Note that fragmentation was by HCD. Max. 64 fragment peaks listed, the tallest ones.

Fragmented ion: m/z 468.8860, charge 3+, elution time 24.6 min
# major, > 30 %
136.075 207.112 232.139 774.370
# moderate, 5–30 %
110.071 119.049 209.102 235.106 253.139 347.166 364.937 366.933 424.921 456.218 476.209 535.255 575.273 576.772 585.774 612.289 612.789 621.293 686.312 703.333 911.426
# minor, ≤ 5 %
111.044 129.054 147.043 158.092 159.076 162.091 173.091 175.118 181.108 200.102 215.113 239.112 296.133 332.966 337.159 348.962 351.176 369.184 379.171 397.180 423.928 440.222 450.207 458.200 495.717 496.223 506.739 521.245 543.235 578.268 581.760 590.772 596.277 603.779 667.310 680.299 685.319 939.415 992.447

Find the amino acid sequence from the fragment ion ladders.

Precursor at m/z 468.8860 and 3+, hence neutral mass 1403.636 Da.

We read the y series from the C-terminus, starting from water plus a proton (19.018):
y1 175.118: +156.100 = R
y2 232.139: +57.021 = G
y3 347.166: +115.027 = D
y4 476.209: +129.043 = E
y5 575.273: +99.064 = V
y6 703.333: +128.060 = Q
y7 774.370: +71.037 = A
y8 911.426: +137.056 = H
Delta mass, final y ion to intact peptide (MH+): 493.22 = an unassigned stretch

Sequence with mass gaps: [gap 493.22]HAQVEDGR.

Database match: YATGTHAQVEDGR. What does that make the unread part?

Gap 493.22 -> YATGT (493.217)
Whole peptide: calculated 1403.643 Da, measured 1403.636.

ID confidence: 99%
Ions assigned: imm(H) at 110.071; imm(Y) at 136.075; y1-17 at 158.092; int TG at 159.076; int AT at 173.091; y1 at 175.118; int HA-28 at 181.108; int AQ at 200.102; a2 at 207.112; int HA at 209.102; y2-17 at 215.113; y2 at 232.139; b2 at 235.106; int TH at 239.112; int GTH at 296.133; int HAQ at 337.159; y3 at 347.166; y7-17^2+ at 379.171; int TGTH at 397.180; y8^2+ at 456.218; y4-18 at 458.200; y4 at 476.209; y9^2+ at 506.739; y10^2+ at 535.255; y5 at 575.273; y11-18^2+ at 576.772; y11^2+ at 585.774; y12-18^2+ at 612.289; y12-18^2+ 13C at 612.789; y12^2+ at 621.293; y6-18 at 685.319; y6-17 at 686.312; y6 at 703.333; y7 at 774.370; y8 at 911.426